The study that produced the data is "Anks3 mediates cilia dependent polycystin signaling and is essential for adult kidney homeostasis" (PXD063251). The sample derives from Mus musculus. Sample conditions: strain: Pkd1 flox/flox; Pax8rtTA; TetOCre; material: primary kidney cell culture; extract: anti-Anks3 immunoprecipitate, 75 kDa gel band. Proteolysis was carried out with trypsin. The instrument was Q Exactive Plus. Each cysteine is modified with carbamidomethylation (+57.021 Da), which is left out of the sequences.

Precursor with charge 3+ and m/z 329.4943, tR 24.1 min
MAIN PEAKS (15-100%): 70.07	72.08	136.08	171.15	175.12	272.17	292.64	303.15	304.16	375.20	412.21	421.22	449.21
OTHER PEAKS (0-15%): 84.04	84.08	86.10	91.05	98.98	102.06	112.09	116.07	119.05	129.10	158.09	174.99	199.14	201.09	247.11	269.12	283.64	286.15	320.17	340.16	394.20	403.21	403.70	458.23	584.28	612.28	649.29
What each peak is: 175.12 is y1 | 304.16 is y2 | 375.20 is y3 | 412.21 is y6++ | 320.17 is b2 | 449.21 is b3 | 612.28 is b4 | 158.09 is y1-NH3 | 286.15 is y2-H2O | 649.29 is y5-H2O | 403.21 is y6-H2O++ | 403.70 is y6-NH3++ | 303.15 is b2-NH3 | 421.22 is a3 | 584.28 is a4 | 201.09 is int. AE | 84.04 is imm(E-H2O) | 102.06 is imm(E) | 112.09 is imm(R-NH3) | 136.08 is imm(Y)
Ranked matches:
#1 YREYAER - 99%
Intensity explained: 55% | Backbone bonds with an ion: 6 of 6 | Protein: Pre-mRNA 3'-end-processing factor FIP1 (Fip1l1, Q9D824) | Location: 494-500 | Organism: Mus musculus | Precursor neutral mass: 985.461 Da